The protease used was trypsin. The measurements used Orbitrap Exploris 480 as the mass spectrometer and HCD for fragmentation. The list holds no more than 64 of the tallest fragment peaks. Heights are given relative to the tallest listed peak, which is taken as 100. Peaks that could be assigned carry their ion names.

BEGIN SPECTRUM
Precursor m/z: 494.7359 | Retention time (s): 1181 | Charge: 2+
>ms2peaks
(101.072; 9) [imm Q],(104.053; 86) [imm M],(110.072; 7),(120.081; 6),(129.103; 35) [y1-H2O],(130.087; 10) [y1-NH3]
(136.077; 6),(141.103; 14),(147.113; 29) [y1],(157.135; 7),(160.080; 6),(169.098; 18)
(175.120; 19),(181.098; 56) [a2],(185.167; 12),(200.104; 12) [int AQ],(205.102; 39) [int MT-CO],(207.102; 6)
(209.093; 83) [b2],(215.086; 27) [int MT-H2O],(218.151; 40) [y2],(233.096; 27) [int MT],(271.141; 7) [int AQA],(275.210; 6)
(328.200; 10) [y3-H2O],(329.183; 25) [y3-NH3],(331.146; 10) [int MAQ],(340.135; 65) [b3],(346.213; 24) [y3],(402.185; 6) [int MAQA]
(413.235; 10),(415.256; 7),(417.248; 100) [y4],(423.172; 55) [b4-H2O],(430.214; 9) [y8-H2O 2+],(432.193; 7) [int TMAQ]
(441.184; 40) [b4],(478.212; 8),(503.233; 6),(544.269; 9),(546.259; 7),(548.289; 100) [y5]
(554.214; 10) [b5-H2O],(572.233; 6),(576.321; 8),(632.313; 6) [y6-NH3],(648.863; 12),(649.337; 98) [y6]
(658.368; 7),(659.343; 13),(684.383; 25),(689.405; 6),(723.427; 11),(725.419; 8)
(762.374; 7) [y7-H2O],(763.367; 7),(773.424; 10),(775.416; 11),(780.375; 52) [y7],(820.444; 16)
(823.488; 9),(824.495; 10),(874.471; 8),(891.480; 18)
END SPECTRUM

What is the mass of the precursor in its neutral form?
It comes to 987.457 Da, via (m/z − 1.00728) × 2.

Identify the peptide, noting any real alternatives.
{"(pyro)-QPMTMAQAK": "99%"}

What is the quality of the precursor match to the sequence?
By calculation the m/z is 494.7332, which means an error of +5.5 ppm.

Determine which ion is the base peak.
The m/z 417.248 peak is y4, meaning the last 4 residues (AQAK), charge 1+.